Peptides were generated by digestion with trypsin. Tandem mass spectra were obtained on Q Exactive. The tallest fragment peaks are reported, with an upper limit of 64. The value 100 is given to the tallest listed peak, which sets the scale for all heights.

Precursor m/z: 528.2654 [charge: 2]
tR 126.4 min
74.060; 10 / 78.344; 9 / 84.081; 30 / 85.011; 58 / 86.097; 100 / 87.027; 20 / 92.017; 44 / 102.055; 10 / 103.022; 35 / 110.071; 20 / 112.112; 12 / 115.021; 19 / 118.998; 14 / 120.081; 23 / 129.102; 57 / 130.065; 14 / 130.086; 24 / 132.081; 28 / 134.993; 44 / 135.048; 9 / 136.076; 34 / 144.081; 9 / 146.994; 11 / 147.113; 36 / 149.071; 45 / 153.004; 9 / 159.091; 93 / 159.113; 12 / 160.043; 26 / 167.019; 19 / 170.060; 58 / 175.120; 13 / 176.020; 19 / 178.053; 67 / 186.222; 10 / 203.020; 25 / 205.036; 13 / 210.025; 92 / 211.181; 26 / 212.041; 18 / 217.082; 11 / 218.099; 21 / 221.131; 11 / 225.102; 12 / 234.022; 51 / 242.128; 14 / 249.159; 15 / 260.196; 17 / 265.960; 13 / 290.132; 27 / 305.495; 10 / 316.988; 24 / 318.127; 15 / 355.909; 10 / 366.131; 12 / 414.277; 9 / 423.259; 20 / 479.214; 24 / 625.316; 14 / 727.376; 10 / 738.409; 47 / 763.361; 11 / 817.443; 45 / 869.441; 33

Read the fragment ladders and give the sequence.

In neutral form, the 2+ precursor at m/z 528.2654 has a mass of 1054.516 Da.

y series, C-terminal residue first, counted from water plus a proton (19.018):
y1 147.113: +128.095 = K
y2 260.196: +113.083 = L/I
y3 423.259: +163.063 = Y
y5 625.316: +202.057 = a gap that may be D + S (this step gives no order)
y6 738.409: +113.093 = L/I
y7 869.441: +131.032 = M
End of the y ladder to MH+: 186.08 = W

So far the sequence reads WML[202.057]YLK, with masses in place of the unread parts. L = Leu or Ile.

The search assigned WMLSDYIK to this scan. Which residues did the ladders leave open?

202.057 = SD (calculated 202.059)
Peptide mass: 1054.516 Da (calculated).

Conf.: very strong
Marked peaks: y1 147.113; y2 260.196; y3 423.259; y5 625.316; y6 738.409; y7 869.441; b2 318.127; y1-H2O 129.102; y1-NH3 130.086; a2 290.132; int(SDY) 366.131; int(LSDY) 479.214; imm K-NH3 84.081; imm L/I 86.097; imm Y 136.076; imm W 159.091